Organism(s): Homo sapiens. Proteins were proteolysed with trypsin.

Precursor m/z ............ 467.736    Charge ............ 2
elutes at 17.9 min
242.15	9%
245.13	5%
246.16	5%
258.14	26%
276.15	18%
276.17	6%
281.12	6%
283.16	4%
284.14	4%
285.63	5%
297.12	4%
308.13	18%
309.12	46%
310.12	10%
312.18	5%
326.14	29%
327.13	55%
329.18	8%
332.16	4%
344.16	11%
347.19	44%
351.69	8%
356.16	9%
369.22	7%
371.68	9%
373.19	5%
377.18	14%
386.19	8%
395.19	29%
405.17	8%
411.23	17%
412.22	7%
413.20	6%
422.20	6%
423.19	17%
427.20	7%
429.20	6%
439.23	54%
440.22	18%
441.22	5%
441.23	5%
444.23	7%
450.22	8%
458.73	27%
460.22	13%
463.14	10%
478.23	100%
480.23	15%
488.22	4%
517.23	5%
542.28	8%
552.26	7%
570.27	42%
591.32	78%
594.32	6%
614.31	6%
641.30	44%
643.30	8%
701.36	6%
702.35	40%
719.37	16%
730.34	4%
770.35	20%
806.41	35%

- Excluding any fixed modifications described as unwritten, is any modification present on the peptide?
  No, nothing to report.

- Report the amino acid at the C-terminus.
  It is lysine (K).

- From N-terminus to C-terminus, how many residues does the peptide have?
  8 amino acid residues.

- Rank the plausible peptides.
  QSQLMAEK [99%]

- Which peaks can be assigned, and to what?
  y2 276.15, y3 347.19, y4 478.23, y5 591.32, y6 719.37, y7 806.41, b3 344.16, y2-H2O 258.14, y3-H2O 329.18, y4-H2O 460.22, y6-H2O 701.36, y6-NH3 702.35, y7-NH3^2 395.19, b3-H2O 326.14, b3-NH3 327.13, b4-H2O 439.23, b5-H2O 570.27, b6-H2O 641.30, b7-H2O 770.35, precursor-H2O^2 458.73, int. QL 242.15, int. LM 245.13, int. QLMA 444.23

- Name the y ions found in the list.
  y2, y3, y4, y5, y6 and y7.

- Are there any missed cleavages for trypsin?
  Missed cleavages: none.